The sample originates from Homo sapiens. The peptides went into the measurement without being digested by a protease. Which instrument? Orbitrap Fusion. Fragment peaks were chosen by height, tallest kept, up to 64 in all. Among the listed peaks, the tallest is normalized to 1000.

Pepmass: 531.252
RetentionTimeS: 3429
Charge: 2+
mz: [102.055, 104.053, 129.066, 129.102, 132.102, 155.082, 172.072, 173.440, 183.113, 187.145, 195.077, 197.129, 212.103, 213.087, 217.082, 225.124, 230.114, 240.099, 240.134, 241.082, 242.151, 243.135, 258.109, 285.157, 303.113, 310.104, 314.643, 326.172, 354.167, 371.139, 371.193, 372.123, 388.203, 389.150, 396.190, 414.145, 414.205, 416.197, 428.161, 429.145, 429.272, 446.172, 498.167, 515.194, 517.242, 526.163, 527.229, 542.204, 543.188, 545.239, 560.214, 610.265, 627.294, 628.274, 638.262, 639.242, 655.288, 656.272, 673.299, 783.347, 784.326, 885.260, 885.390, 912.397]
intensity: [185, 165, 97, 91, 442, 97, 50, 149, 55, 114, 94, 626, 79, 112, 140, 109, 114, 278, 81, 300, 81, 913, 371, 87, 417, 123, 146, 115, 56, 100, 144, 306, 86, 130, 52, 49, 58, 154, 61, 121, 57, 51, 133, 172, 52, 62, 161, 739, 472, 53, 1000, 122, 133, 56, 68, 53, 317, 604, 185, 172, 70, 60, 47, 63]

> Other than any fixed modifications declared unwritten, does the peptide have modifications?
The answer is no.

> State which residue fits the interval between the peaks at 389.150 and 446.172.
For a gap of 57.022, the match is glycine (G), with residue mass 57.021.

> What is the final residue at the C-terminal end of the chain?
Leucine or isoleucine (L/I)

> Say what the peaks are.
- y1, 132.102
- b2, 258.109
- b3, 389.150
- b4, 446.172
- b5, 560.214
- b6, 673.299
- y2-18, 243.135
- y3-18, 371.193
- b2-18, 240.099
- b2-17, 241.082
- b3-18, 371.139
- b3-17, 372.123
- b4-18, 428.161
- b4-17, 429.145
- b5-18, 542.204
- b5-17, 543.188
- b6-18, 655.288
- b6-17, 656.272
- b7-18, 783.347
- b7-17, 784.326
- b8-18, 912.397
- a2, 230.114
- int. GN, 172.072
- int. IQ, 242.151
- int. GNI, 285.157
- int. MGN, 303.113
- int. MGNI, 416.197
- Imm-E, 102.055
- Imm-M, 104.053

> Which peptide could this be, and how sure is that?
1. QEMGNIQEI | 0.99

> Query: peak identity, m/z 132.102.
The signal at m/z 132.102 corresponds to y1, namely the last residue (I), charge 1+.

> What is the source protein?
Peroxisome proliferator-activated receptor alpha (PPARA, Q07869), residues 29 to 37.

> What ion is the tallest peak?
Peak m/z 560.214 -> b5: the first 5 residues (QEMGN), charge 1+.

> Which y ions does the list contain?
y1.